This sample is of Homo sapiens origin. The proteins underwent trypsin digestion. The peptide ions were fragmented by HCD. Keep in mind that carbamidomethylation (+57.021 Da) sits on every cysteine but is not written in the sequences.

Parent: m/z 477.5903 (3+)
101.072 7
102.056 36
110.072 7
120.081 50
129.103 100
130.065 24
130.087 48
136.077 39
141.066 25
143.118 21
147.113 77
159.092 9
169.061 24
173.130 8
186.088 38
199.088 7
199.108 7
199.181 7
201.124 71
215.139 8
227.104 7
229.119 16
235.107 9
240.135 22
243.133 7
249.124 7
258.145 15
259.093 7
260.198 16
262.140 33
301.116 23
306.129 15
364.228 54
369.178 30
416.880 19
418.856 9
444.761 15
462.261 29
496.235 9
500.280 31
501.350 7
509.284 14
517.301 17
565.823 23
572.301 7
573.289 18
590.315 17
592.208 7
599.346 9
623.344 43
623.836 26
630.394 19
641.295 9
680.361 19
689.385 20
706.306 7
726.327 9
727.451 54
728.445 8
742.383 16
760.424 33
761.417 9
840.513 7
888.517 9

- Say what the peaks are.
  immonium Q (101.072), immonium E (102.056), y1-H2O (129.103), y1-NH3 (130.087), y1 (147.113), b2-NH3 (169.061), b2 (186.088), y2 (262.140), b3 (301.116), y8²⁺ (444.761), y4 (462.261), y9-H2O²⁺ (500.280), y9²⁺ (509.284), y10²⁺ (565.823), y5-H2O (572.301), y5-NH3 (573.289), y5 (590.315), y11²⁺ (623.344), y12²⁺ (680.361), y6 (689.385), b7 (742.383), y7 (760.424), y8 (888.517)

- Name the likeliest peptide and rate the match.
  ANDIEKAVQSLDK (prob. 0.99)

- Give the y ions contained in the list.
  y1, y2, y4, y5, y6, y7, y8, y9, y10, y11 and y12.